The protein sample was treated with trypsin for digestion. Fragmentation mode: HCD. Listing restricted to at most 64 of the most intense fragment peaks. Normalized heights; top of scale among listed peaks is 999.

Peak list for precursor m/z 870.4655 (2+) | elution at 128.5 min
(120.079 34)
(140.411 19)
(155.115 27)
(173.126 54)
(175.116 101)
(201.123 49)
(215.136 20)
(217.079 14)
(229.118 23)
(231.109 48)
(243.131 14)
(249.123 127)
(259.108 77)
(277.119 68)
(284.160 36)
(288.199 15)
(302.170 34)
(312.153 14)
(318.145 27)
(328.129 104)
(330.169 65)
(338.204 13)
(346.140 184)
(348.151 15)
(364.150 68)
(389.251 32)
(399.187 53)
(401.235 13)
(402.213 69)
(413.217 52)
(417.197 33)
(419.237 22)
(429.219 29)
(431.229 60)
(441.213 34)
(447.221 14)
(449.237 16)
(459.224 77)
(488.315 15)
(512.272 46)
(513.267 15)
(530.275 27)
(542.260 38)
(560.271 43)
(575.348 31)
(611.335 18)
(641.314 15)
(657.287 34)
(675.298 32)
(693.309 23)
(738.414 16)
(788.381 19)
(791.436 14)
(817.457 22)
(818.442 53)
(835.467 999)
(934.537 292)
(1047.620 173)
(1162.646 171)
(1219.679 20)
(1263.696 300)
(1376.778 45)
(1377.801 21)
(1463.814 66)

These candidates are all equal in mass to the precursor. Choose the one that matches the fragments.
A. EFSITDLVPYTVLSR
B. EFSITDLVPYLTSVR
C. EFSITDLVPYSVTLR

EFSITDLVPYSVTLR, listed as C.

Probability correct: 0.99
Identified fragments:
  175.116 y_1
  389.251 y_3
  488.315 y_4
  575.348 y_5
  738.414 y_6
  835.467 y_7
  934.537 y_8
  1047.620 y_9
  1162.646 y_10
  1263.696 y_11
  1376.778 y_12
  1463.814 y_13
  277.119 b_2
  364.150 b_3
  693.309 b_6
  817.457 y_7-H2O
  818.442 y_7-NH3
  259.108 b_2-H2O
  346.140 b_3-H2O
  459.224 b_4-H2O
  560.271 b_5-H2O
  675.298 b_6-H2O
  788.381 b_7-H2O
  249.123 a_2
  201.123 internal-SI
  229.118 internal-DL
  284.160 internal-SIT-H2O
  302.170 internal-SIT
  312.153 internal-ITD-H2O
  330.169 internal-ITD
  417.197 internal-SITD
  447.221 internal-VPYS
  449.237 internal-FSIT
  120.079 Imm-F